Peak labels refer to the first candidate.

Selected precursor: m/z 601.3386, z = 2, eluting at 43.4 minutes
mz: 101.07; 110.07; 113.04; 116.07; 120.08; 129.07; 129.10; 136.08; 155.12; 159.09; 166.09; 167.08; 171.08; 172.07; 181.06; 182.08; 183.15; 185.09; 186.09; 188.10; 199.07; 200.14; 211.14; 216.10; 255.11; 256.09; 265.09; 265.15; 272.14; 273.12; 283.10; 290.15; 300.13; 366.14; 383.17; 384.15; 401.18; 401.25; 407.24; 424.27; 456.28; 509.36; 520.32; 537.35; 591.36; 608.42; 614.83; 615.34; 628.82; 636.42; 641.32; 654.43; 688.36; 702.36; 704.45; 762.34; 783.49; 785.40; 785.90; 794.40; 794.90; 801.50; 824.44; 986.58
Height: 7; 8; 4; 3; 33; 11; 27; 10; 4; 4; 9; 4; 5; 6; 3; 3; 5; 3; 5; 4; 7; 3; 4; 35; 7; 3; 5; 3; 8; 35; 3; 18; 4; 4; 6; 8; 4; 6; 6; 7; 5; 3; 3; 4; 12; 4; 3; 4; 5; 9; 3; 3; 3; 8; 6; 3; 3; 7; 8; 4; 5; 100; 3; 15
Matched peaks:
166.09 → y1 +F
265.15 → y2 +V
591.36 → y5 +GRI
704.45 → y6 +L
801.50 → y7 +P
401.25 → y7++
986.58 → y9 +GQ
216.10 → b2 +TN
273.12 → b3 +G
401.18 → b4 +Q
824.44 → b8
199.07 → b2-NH3
255.11 → b3-H2O
256.09 → b3-NH3
383.17 → b4-H2O
384.15 → b4-NH3
188.10 → a2
172.07 → NG internal
183.15 → PL-CO internal
186.09 → GQ internal
211.14 → PL internal
300.13 → NGQ internal
424.27 → PLGR internal
537.35 → PLGRI internal
636.42 → PLGRIV internal
101.07 → immonium Q
120.08 → immonium F
Ranked matches: {"TNGQPLGRIVF": "almost certain, 99%"}
PTMs: none
Formula: C54H88N16O15
Monoisotopic mass: 1200.6615 Da
Measured neutral mass: 1200.663 Da
Termini: one end was not made by the enzyme

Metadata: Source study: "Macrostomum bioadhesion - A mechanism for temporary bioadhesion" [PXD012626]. Sample species: Macrostomum lignano. Conditions of this sample: strain: DV1; material: tail tissue; extract: deglycosylated. Enzyme: Lys-N. Recorded with HCD fragmentation (instrument: Q Exactive).